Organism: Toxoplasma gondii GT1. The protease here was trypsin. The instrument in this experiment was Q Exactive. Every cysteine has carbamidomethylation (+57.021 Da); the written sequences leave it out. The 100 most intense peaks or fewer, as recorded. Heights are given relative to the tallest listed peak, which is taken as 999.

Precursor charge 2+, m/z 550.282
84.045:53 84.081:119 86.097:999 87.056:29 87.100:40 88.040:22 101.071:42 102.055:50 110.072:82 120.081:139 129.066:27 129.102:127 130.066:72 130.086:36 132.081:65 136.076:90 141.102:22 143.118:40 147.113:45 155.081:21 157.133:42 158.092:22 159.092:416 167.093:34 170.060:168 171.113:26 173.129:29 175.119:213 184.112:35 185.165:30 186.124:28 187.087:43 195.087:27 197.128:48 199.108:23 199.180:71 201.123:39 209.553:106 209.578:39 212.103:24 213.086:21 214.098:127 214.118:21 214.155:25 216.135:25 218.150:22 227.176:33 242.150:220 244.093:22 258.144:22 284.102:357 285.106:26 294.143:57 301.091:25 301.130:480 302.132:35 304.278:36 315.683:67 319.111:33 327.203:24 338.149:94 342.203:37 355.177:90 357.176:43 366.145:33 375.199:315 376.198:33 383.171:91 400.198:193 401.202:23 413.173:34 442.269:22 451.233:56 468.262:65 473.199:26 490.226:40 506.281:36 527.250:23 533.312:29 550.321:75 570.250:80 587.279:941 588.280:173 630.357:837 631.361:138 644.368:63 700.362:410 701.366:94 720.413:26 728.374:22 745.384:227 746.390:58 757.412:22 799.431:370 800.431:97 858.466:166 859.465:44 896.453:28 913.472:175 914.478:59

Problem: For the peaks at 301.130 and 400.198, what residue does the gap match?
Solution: A difference of 99.068 is observed; it matches valine (V), residue mass 99.068.

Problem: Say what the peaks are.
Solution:
* 175.119 = y1
* 375.199 = y3
* 490.226 = y4
* 587.279 = y5
* 294.143 = y5^2+
* 700.362 = y6
* 799.431 = y7
* 913.472 = y8
* 301.130 = b2
* 400.198 = b3
* 158.092 = y1-NH3
* 473.199 = y4-NH3
* 570.250 = y5-NH3
* 896.453 = y8-NH3
* 284.102 = b2-NH3
* 383.171 = b3-NH3
* 186.124 = int NV-CO
* 213.086 = int PD
* 214.118 = int NV
* 327.203 = int NVL
* 84.045 = imm(E-H2O)
* 86.097 = imm(L/I)
* 87.056 = imm(N)
* 88.040 = imm(D)
* 102.055 = imm(E)
* 159.092 = imm(W)
* 87.100 = imm(L/I) iso1
* 285.106 = b2-NH3 iso1
* 302.132 = b2 iso1
* 401.202 = b3 iso1
* 588.280 = y5 iso1
* 701.366 = y6 iso1
* 800.431 = y7 iso1
* 914.478 = y8 iso1

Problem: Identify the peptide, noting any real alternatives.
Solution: WNVLPDAER
Assignment confidence: 99%